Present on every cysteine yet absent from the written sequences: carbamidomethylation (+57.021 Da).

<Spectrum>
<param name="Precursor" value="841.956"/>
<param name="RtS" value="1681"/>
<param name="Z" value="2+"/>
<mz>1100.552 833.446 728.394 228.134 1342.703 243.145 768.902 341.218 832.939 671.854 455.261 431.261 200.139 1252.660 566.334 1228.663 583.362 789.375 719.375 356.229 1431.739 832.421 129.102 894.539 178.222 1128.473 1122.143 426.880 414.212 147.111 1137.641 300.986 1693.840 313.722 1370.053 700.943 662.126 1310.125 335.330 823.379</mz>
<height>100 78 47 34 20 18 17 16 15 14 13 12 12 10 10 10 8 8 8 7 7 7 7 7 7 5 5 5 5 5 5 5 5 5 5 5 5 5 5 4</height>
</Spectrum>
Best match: NIINKPTINEDANVK
Conf.: 99%
Theoretical neutral mass: 1681.8999 Da
Precursor neutral mass: 1681.897 Da
Order not shown by the fragments: N1-I2, P6-I8, N9-E10, A12-N13
Ion assignments: y1-H2O at 129.102; y1 at 147.111; a2 at 200.139; b2 at 228.134; internal-NK at 243.145; b3 at 341.218; internal-INK at 356.229; y4 at 431.261; b4 at 455.261; b5-NH3 at 566.334; b5 at 583.362; y12++ at 671.854; b13++ at 719.375; y13++ at 728.394; b14++ at 768.902; y7 at 789.375; prec-H2O++ at 832.939; prec-NH3++ at 833.446; b8 at 894.539; y10 at 1100.552; b10 at 1137.641; y11 at 1228.663; b11 at 1252.660; y12 at 1342.703

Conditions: Experimental condition: run type: standard. Fragmentation by HCD. No biological sample was used; the peptides were synthesised.